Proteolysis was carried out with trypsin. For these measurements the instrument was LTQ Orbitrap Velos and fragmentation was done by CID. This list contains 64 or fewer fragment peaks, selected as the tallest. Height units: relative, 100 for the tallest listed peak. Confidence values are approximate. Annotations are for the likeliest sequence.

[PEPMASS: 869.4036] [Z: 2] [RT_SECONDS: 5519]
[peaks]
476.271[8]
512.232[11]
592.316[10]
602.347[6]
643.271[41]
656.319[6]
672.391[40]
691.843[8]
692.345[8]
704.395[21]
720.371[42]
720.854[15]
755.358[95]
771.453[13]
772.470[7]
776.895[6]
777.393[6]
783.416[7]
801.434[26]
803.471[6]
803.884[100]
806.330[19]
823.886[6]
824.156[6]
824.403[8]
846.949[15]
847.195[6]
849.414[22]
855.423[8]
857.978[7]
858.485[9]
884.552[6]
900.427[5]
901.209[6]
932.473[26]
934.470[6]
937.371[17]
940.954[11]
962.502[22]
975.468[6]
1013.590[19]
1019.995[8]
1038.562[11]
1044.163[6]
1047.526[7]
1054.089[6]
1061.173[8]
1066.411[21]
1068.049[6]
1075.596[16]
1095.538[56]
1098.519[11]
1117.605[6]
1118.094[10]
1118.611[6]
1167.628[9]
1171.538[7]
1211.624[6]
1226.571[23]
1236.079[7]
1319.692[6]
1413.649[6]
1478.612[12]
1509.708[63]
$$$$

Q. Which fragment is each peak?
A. 476.27 -> y(4), 672.39 -> y(6) +PV, 801.43 -> y(7) +E, 932.47 -> y(8) +M, 1095.54 -> y(9) +Y, 1226.57 -> y(10) +M, 1509.71 -> y(12) +PW, 755.36 -> y(12)(2+), 803.88 -> y(13)(2+) +P, 512.23 -> b(4), 643.27 -> b(5) +M, 806.33 -> b(6) +Y, 937.37 -> b(7) +M, 1066.41 -> b(8) +E, 1478.61 -> b(12), 783.42 -> y(7)-H2O

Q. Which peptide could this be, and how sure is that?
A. MPPWMYMEPVTDIK
Chance of being right: 0.99
Not ruled out: none in contention

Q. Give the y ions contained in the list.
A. y4, y6, y7, y8, y9, y10, y12 and y13.

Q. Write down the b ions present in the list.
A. b4, b5, b6, b7, b8 and b12.

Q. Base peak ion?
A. You are looking at y(13)(2+) at m/z 803.884, which corresponds to the last 13 residues (PPWMYMEPVTDIK), charge 2+.